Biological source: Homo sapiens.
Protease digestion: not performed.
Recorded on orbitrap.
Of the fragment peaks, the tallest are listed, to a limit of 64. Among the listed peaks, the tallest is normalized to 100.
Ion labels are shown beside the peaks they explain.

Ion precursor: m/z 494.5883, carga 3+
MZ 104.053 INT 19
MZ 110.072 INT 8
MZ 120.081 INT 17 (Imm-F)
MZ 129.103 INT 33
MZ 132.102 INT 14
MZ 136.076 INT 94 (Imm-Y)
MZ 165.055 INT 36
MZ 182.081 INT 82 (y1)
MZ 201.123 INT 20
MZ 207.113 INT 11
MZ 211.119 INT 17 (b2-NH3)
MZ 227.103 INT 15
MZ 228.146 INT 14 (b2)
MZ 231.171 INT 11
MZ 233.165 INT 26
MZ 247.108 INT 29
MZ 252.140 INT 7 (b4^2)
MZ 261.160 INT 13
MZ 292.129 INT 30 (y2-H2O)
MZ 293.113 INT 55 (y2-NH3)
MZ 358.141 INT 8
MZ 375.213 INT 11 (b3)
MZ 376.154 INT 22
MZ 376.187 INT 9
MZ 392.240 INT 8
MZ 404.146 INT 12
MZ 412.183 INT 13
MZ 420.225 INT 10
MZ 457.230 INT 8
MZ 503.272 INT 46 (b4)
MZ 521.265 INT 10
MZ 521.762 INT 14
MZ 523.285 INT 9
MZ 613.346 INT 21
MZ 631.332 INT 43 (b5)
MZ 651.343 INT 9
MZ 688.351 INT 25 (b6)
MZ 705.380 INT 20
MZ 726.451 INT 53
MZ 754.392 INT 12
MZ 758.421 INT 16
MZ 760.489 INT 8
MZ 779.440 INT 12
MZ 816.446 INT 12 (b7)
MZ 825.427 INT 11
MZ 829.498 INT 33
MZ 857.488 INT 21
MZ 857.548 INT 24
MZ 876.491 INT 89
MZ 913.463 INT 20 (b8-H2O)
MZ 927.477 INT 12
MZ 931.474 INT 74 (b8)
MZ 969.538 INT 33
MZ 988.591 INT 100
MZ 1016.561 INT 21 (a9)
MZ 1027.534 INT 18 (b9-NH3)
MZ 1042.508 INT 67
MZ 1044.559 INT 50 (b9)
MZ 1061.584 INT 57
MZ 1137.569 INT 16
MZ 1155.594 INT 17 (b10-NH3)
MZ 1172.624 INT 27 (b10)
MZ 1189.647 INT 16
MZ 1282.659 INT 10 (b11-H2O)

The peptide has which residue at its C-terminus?
Y = tyrosine.

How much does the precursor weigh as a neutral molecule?
1480.743 Da, i.e. (m/z − 1.00728) × 3.

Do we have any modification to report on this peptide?
No, none.

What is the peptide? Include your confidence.
ARFQQGKDLQQY
Probability correct: 99%

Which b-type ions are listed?
b2, b3, b4, b5, b6, b7, b8, b9 and b10.

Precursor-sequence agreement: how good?
The m/z calculates to 494.5880, so the error is +0.5 ppm.

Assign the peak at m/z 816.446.
m/z 816.446 is labelled b7, which refers to the first 7 residues (ARFQQGK), charge 1+.

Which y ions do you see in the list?
y1.